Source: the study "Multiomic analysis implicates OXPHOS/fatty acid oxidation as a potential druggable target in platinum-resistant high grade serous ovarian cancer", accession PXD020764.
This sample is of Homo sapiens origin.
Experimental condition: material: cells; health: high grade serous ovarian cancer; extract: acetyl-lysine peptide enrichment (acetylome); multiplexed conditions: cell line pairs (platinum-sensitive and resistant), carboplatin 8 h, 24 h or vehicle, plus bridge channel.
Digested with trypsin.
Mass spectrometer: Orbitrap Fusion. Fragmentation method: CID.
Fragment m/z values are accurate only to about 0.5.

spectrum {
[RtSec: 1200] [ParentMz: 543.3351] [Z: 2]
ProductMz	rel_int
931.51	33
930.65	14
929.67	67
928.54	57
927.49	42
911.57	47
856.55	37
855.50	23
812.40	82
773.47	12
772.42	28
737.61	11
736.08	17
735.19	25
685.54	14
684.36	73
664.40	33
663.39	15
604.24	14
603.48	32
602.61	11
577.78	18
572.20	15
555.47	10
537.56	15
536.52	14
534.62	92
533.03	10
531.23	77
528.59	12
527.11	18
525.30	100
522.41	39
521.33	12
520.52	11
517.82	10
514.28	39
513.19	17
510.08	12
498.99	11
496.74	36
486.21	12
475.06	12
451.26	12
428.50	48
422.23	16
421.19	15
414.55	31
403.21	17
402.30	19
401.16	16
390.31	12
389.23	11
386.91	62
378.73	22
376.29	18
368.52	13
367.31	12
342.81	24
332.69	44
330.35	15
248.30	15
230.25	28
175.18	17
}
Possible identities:
* (+229.16)-GNLK(+42.01)QVR 95%
Molecular formula: C44[13C]4H85N14[15N]O13
Explained intensity: 24%
Bond coverage: 5 of 6
Protein's organism: Homo sapiens
Stretches of unproven order: G1-N2
Peak annotations: 175.18 y1 | 401.16 b2 | 402.30 y3 | 486.21 a3 | 514.28 b3 | 534.62 prec-H2O^2 | 572.20 y4 | 684.36 b4 | 812.40 b5 | 911.57 b6